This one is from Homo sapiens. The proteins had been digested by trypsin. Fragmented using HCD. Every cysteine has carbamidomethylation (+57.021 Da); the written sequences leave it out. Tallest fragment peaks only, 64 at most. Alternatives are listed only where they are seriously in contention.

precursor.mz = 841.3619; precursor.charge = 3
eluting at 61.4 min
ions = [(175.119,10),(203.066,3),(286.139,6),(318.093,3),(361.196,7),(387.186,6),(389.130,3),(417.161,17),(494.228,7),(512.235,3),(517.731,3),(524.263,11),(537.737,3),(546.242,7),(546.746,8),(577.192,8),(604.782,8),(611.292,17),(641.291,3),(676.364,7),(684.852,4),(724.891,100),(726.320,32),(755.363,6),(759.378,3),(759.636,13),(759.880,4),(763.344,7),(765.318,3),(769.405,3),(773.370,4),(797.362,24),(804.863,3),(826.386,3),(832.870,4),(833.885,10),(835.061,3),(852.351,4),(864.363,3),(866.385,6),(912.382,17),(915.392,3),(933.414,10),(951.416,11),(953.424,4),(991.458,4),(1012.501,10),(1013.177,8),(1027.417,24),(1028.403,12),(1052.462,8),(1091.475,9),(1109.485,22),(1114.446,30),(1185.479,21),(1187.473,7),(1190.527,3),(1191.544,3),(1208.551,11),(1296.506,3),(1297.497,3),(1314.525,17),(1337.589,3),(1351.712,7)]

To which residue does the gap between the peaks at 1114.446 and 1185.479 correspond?
The peaks are 71.033 apart, matching alanine (A) with residue mass 71.037.

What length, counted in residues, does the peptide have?
A total of 24 residues.

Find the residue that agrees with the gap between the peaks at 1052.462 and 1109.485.
The gap equals 57.023 and corresponds to glycine (G), which has a residue mass of 57.021.

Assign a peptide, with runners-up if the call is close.
1. YGSGSGQQSVTGVEASDDAN(+0.98)SYWR: 99%

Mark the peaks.
175.119: y1
203.066: internal SD
286.139: internal GVE
318.093: internal SDD
361.196: y2
387.186: internal TGVE
389.130: internal ASDD
524.263: y3
611.292: y4
726.320: y5
765.318: b8
797.362: y6
852.351: b9
912.382: y7
933.414: b10-H2O
951.416: b10
1027.417: y8
1052.462: b11
1091.475: b12-H2O
1109.485: b12
1114.446: y9
1185.479: y10
1190.527: b13-H2O
1208.551: b13
1296.506: y11-H2O
1297.497: y11-NH3
1314.525: y11
1337.589: b14

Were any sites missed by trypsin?
Count: 0.

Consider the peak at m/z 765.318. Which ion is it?
It is b8 at m/z 765.318: the first 8 residues (YGSGSGQQ), charge 1+.